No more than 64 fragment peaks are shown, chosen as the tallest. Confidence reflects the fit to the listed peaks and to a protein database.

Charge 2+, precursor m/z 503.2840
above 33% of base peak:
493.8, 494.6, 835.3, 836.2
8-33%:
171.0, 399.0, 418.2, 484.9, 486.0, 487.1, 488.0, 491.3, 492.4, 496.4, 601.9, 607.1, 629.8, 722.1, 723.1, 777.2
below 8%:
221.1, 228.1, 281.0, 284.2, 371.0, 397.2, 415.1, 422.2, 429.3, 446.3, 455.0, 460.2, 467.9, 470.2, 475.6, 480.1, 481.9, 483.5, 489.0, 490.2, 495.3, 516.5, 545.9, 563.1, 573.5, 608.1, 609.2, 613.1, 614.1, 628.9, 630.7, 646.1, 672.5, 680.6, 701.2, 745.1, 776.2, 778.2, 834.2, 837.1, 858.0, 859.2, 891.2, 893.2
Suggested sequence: AVLDPISYK
Confidence in the match: 0.99
Elemental formula: C47H76N10O14
Calculated mass: 1004.5542 Da
Matched intensity: 45%
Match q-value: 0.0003
Observed mass: 1004.553 Da
Fragment matches: 835.3: y7, 493.8: precursor-H2O²⁺, 836.2: y7 iso1, 722.1: y6, 418.2: y7²⁺, 171.0: b2, 607.1: y5, 723.1: y6 iso1, 399.0: b4, 609.2: b6, 284.2: b3, 608.1: y5 iso1, 397.2: y3

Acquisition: The sample under study is from Ceratopteris richardii. Sample details: run type: fraction series; material: frond extract; extract: native extract, size exclusion chromatography. Proteins were digested with trypsin. Which instrument? Orbitrap Fusion. Expect fragment mass errors of up to 0.5 m/z.